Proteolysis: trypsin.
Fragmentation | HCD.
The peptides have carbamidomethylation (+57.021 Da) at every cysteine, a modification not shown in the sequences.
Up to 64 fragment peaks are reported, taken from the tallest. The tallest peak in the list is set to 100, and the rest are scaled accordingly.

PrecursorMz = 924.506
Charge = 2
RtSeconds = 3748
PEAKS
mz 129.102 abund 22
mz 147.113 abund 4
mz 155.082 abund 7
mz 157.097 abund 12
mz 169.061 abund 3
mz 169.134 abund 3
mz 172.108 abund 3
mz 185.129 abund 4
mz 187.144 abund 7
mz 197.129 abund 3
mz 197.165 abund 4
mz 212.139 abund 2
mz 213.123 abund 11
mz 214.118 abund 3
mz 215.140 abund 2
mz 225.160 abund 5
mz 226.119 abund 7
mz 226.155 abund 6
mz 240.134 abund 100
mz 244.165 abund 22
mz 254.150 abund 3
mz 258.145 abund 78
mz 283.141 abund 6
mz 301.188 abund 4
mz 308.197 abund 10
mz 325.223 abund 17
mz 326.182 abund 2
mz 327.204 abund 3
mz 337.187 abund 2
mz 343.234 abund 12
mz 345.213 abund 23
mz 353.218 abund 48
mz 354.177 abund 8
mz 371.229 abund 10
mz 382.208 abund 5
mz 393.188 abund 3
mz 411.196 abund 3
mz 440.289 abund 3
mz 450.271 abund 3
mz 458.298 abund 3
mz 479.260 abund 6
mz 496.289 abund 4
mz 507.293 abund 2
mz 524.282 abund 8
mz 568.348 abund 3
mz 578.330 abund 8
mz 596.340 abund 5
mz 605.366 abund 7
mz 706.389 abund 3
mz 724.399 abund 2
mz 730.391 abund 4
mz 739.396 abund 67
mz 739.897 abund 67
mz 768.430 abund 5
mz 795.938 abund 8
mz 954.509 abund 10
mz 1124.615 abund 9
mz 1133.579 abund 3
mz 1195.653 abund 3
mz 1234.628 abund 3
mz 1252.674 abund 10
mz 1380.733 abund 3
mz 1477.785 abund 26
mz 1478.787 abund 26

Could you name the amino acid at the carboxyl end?
K = lysine.

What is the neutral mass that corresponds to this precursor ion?
1846.997 Da; that is (m/z − 1.00728) times 2.

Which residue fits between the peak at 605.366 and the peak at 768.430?
The peaks are 163.064 apart, matching tyrosine (Y) with residue mass 163.063.

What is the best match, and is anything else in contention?
GVTLPGAGAGIWYFITPK, 0.99

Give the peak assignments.
129.102 a2, 147.113 y1, 155.082 internal-PG, 157.097 b2, 187.144 internal-TL-CO, 197.129 internal-TL-H2O, 215.140 internal-TL, 226.119 internal-PGA, 226.155 y2-H2O, 240.134 b3-H2O, 244.165 y2, 258.145 b3, 283.141 internal-PGAG, 327.204 y3-H2O, 343.234 a4, 345.213 y3, 353.218 b4-H2O, 354.177 internal-PGAGA, 371.229 b4, 411.196 internal-PGAGAG, 440.289 y4-H2O, 450.271 b5-H2O, 458.298 y4, 507.293 b6-H2O, 568.348 a7, 578.330 b7-H2O, 596.340 b7, 605.366 y5, 706.389 b9-H2O, 724.399 b9, 730.391 y14-H2O²⁺, 739.396 y14²⁺, 739.897 y14²⁺ iso1, 768.430 y6, 795.938 y15²⁺, 954.509 y7, 1124.615 y9, 1195.653 y10, 1252.674 y11, 1380.733 y13, 1477.785 y14, 1478.787 y14 iso1

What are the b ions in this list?
b2, b3, b4, b7 and b9.

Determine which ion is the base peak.
m/z 240.134, ion b3-H2O, the first 3 residues (GVT), charge 1+ after loss of water.

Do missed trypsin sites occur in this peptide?
None present.